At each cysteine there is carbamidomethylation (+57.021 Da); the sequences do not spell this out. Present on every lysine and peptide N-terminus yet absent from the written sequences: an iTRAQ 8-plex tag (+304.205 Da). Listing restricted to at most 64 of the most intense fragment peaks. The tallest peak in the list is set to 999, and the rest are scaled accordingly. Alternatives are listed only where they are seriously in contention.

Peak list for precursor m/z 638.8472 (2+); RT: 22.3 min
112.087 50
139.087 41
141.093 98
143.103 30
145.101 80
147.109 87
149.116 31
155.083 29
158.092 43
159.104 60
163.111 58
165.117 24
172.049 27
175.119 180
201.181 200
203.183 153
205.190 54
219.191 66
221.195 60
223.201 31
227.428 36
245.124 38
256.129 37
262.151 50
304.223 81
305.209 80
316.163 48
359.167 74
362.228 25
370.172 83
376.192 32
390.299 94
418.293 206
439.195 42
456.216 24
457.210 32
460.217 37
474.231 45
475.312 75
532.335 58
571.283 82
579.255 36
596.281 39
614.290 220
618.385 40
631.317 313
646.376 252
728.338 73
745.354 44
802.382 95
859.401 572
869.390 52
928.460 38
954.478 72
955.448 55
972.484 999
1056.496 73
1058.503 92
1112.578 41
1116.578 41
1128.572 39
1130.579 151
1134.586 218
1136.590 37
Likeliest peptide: LGGNPGTNSR 99%
Modified residues: only the fixed ones | Molecular formula: C45[13C]7H89N18[15N]O18 | Precursor error: -3.1 ppm | Share of listed intensity explained: 45% | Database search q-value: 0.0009 | Residues whose order the peaks leave open: P5-T7
Assigned peaks:
y9 859.401
y6 631.317
b4 646.376
y6-NH3 614.290
b1 418.293
y1 175.119
y8 802.382
a1 390.299
internal-NPGT 370.172
intact tag 305.209
b2 475.312
y3-NH3 359.167
y7-NH3 728.338
b3 532.335
immonium R-NH3 112.087
y2 262.151
y6++ 316.163
y7 745.354
y1-NH3 158.092
a4 618.385
y2-NH3 245.124
internal-PGT 256.129
y4-NH3 460.217
y3 376.192

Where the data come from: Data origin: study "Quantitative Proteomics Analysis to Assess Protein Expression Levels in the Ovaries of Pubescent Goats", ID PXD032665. The origin of the sample is Capra hircus. Sample details: strain: Anhui white goat; material: ovary; itraq mix: prepubertal and pubertal ovaries. Digestion enzyme: trypsin. Spectra were acquired on Q Exactive HF.